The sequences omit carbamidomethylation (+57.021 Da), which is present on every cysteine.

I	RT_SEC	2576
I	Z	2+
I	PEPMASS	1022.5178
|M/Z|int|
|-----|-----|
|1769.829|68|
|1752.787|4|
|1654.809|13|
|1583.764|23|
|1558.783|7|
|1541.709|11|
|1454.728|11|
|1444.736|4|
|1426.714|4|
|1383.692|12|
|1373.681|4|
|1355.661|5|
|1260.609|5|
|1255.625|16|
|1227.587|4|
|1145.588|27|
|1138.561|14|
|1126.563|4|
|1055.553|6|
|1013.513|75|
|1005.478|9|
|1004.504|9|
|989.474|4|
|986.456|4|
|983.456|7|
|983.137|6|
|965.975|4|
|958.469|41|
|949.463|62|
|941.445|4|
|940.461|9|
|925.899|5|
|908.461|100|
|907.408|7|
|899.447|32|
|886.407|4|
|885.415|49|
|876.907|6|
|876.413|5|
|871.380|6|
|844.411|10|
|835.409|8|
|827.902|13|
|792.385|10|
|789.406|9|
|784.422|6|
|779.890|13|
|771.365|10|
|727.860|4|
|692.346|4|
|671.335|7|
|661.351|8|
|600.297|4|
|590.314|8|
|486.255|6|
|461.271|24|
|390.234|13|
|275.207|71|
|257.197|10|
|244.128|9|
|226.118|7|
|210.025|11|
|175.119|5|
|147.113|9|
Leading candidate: LDKENALDRAEQAEADKK
Certainty: 50%
Competing matches: LDKENAIDRAEQAEADKK 50%
These differ only by I and L, which have the same mass.
Assigned peaks (first sequence):
y1: 147.113
y2: 275.207
y3: 390.234
y4: 461.271
y5: 590.314
y6: 661.351
y7: 789.406
y10: 1145.588
y11: 1260.609
y13: 1444.736
y14: 1558.783
y14^2: 779.890
y15^2: 844.411
y16^2: 908.461
y17^2: 965.975
b4: 486.255
b5: 600.297
b6: 671.335
b7: 784.422
b8: 899.447
b9: 1055.553
b11: 1255.625
b12: 1383.692
b12^2: 692.346
b13: 1454.728
b13^2: 727.860
b14: 1583.764
b14^2: 792.385
b15: 1654.809
b15^2: 827.902
b16: 1769.829
b16^2: 885.415
b17^2: 949.463
y2-H2O: 257.197
y13-H2O: 1426.714
y15-H2O^2: 835.409
b16-NH3: 1752.787
b16-H2O^2: 876.413
b16-NH3^2: 876.907
b17-H2O^2: 940.461
precursor-H2O^2: 1013.513
int. DK: 244.128

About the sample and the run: The material is from Homo sapiens. Experimental condition: material: lung tissue; clinical group: lung adenocarcinoma tumor; method: nanoLC-MS/MS, Q Exactive Plus, data-dependent, label-free. The proteins had been digested by trypsin. Fragmentation mode: HCD.